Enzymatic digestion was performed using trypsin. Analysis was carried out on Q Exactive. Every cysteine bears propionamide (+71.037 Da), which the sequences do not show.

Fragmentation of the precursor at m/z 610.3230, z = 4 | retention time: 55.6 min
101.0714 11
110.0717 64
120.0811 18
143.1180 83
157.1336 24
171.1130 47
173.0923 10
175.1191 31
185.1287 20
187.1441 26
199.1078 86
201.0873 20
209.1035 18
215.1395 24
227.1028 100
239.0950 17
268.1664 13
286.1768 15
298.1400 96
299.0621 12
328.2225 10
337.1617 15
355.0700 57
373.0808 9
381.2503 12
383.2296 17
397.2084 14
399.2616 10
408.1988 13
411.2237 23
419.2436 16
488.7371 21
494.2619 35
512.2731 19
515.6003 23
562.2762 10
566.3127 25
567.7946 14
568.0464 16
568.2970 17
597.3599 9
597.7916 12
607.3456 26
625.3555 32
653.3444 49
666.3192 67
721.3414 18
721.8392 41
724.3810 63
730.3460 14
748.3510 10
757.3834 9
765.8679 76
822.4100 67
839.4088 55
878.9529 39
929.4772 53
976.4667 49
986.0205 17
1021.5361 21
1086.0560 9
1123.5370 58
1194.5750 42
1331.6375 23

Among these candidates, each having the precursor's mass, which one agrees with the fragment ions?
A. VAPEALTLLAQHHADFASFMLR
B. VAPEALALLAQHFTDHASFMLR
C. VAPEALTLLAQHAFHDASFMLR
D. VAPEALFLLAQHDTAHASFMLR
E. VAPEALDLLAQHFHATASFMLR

Best fit: C
Ion types: b and y; matched: 20 for A, 14 for B, 25 for C, 12 for D and 12 for E.

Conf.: 99%
Fragment assignments:
101.0714  Q immonium
110.0717  H immonium
120.0811  F immonium
143.1180  a2
157.1336  int(AL-CO)
171.1130  b2
173.0923  int(EA-CO)
175.1191  y1
185.1287  int(AL)
187.1441  int(LT-CO)
199.1078  int(PE-CO)
201.0873  int(EA)
209.1035  int(HA)
215.1395  int(LT)
227.1028  int(PE)
268.1664  b3
286.1768  int(ALT)
298.1400  int(APE)
328.2225  int(LTL)
337.1617  int(AQH)
397.2084  b4
399.2616  int(ALTL)
408.1988  int(AQHA)
411.2237  int(PEAL)
419.2436  y3
488.7371  y8 2+
512.2731  int(PEALT)
562.2762  y9 2+
566.3127  y4
567.7946  y20 4+
568.0464  y20 4+ iso1
568.2970  y20 4+ iso2
597.7916  y10 2+
625.3555  int(PEALTL)
653.3444  y5
666.3192  y11 2+
721.3414  y12-H2O 2+
721.8392  y12-NH3 2+
724.3810  y6
730.3460  y12 2+
765.8679  y13 2+
822.4100  y14 2+
839.4088  y7
878.9529  y15 2+
929.4772  y16 2+
976.4667  y8
986.0205  y17 2+
1021.5361  y18 2+
1086.0560  y19 2+
1123.5370  y9
1194.5750  y10
1331.6375  y11